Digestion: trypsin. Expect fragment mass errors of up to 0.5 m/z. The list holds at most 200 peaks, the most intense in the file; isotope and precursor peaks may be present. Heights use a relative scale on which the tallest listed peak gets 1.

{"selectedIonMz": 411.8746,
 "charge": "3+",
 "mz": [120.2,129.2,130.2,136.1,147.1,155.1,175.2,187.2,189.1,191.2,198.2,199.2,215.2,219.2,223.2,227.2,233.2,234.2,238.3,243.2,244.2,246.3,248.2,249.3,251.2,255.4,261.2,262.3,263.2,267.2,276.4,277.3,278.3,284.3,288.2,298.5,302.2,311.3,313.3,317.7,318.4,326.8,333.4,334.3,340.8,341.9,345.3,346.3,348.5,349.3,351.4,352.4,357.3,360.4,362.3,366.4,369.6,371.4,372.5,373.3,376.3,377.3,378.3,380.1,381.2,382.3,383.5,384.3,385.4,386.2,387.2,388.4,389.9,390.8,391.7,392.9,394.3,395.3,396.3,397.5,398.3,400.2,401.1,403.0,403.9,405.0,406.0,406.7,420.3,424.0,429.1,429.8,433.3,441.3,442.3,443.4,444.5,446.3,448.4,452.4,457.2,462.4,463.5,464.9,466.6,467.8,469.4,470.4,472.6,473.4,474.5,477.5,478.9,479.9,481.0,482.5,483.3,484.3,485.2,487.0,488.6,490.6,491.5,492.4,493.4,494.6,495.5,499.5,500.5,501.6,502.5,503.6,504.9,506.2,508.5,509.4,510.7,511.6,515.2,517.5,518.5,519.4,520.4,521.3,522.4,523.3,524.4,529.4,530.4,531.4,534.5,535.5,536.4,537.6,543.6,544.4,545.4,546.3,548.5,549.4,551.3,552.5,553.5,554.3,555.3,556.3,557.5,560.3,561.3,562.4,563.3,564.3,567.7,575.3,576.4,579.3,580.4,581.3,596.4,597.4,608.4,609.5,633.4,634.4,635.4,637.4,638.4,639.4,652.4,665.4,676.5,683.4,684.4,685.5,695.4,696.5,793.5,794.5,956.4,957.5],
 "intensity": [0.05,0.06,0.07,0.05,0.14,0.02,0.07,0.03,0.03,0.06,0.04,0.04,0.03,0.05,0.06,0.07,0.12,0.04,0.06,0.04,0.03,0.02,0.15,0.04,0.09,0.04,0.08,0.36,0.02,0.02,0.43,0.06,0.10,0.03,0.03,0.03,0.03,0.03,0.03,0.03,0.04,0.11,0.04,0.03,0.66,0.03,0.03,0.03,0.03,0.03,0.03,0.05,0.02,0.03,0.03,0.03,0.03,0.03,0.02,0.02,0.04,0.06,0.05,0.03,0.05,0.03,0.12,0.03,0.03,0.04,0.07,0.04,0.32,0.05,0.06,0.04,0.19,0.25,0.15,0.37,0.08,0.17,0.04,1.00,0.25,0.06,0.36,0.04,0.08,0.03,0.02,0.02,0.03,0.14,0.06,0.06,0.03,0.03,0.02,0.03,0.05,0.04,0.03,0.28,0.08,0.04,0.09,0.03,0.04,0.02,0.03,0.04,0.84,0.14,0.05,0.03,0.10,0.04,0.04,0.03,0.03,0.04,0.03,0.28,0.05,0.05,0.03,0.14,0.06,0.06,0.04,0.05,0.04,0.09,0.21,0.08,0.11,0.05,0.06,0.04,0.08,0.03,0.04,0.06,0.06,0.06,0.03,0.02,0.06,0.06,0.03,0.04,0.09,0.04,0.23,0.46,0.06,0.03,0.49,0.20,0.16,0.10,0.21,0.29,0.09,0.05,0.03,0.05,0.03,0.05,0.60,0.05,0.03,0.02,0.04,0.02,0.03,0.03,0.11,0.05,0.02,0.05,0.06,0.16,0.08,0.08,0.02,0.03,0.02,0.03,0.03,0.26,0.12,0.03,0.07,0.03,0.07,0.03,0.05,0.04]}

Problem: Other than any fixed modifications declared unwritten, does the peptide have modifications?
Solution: No, none.

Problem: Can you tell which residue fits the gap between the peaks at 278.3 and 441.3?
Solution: Taking the difference yields 163.0, in agreement with tyrosine (Y), residue mass 163.1.

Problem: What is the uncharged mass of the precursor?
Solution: It is 1232.602 Da, since (m/z − 1.00728) × 3 gives that value.

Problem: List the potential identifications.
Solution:
- HLYHELYMK	99%

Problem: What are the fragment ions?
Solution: 136.1 (imm Y) | 147.1 (y1) | 233.2 (b2-H2O) | 251.2 (b2) | 261.2 (y2-NH3) | 276.4 (b4++) | 278.3 (y2) | 340.8 (b5++) | 397.5 (b6++) | 406.0 (precursor-H2O+++) | 441.3 (y3) | 478.9 (b7++) | 492.4 (y7++) | 544.4 (b8++) | 551.3 (b4) | 554.3 (y4) | 555.3 (y4 M+1) | 683.4 (y5) | 684.4 (y5 M+1) | 793.5 (b6) | 794.5 (b6 M+1)

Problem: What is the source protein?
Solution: Ribosomal protein L19 (rpls, Q70MM2), residues 120 to 128 (other genes whose proteins hold it: 7).

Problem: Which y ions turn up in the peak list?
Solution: y1, y2, y3, y4, y5 and y7.

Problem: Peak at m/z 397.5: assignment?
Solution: The peak at m/z 397.5 belongs to b6++, i.e. the first 6 residues (HLYHEL), charge 2+.